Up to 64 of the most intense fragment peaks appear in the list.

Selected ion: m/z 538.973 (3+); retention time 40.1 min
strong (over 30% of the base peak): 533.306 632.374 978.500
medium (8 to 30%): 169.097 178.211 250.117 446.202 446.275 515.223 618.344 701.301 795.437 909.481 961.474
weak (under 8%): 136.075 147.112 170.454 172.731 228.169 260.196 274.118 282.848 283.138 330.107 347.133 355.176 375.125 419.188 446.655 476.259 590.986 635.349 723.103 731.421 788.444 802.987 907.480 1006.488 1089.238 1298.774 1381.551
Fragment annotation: 147.112 y1 +K; 618.344 y6; 731.421 y7 +L; 788.444 y8 +G; 533.306 precursor-NH3(3+)
Possible identities:
1. VAIVTGANTGLGLETAK: very likely, 90%
PTMs: none
Molecular formula: C70H123N19O24
Calculated mass: 1613.8988 Da
Matched intensity: 14%
Cleavages seen: 4 of 16
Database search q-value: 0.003
Protein: Short-chain dehydrogenase/reductase SDR (MSMEI_0857, I7FX58)
Protein positions: 16-32
Taxon: Mycolicibacterium smegmatis

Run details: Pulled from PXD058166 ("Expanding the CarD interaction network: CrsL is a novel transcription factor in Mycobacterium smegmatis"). Taxonomy: Mycolicibacterium smegmatis. The sample: material: cells; genotype: wild type (untagged); time: stationary phase (24 h); medium: Middlebrook 7H9 with 0.2% glycerol and 0.05% Tween 80; extract: anti-FLAG immunoprecipitation eluate. Protein cleavage by trypsin. Precursors were fragmented using HCD; instrument: Orbitrap Fusion Lumos.